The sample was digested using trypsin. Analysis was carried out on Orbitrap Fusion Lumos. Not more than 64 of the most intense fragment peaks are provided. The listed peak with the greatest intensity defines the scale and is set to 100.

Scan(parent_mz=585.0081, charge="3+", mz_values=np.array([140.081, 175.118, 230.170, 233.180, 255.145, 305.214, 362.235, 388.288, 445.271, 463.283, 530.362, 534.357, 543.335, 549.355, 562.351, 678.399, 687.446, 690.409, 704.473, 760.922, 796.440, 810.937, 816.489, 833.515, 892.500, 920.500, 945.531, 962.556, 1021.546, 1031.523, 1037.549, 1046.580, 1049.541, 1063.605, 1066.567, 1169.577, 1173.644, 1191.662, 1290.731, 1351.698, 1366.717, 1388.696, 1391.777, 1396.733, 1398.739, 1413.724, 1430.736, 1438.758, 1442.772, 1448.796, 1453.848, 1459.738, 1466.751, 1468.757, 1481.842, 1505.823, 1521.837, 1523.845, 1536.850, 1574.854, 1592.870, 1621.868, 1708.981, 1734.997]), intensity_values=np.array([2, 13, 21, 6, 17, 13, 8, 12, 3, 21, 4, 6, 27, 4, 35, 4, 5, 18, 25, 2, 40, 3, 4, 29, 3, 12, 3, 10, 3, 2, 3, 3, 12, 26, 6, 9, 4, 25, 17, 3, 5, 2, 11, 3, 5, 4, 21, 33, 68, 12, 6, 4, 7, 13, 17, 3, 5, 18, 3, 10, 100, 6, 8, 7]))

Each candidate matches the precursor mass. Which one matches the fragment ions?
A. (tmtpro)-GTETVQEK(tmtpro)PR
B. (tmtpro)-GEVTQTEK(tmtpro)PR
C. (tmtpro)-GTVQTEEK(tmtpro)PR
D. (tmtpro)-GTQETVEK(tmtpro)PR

(C)
Matching the b and y ions to the spectrum gives 10 for A, 8 for B, 15 for C and 10 for D.

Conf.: 99%
Interpreted peaks: {"b(3)": 562.351, "y(4)": 833.515, "y(6)": 1063.605, "y(3)": 704.473, "y(7)": 1191.662, "b(2)": 463.283, "b(4)": 690.409, "y(2)-NH3": 255.145, "b(8)": 1481.842, "y(8)": 1290.731, "intact tag": 305.214, "y(1)": 175.118, "b(7)": 1049.541, "b(6)": 920.500, "y(9)": 1391.777, "y(5)": 962.556, "b(1)": 362.235, "a(8)": 1453.848, "a(3)": 534.357, "y(3)-NH3": 687.446, "y(7)-H2O": 1173.644, "y(4)-NH3": 816.489, "b(2)-H2O": 445.271, "y(5)-NH3": 945.531, "y(6)-NH3": 1046.580, "a(6)": 892.500, "a(7)": 1021.546, "b(7)-H2O": 1031.523}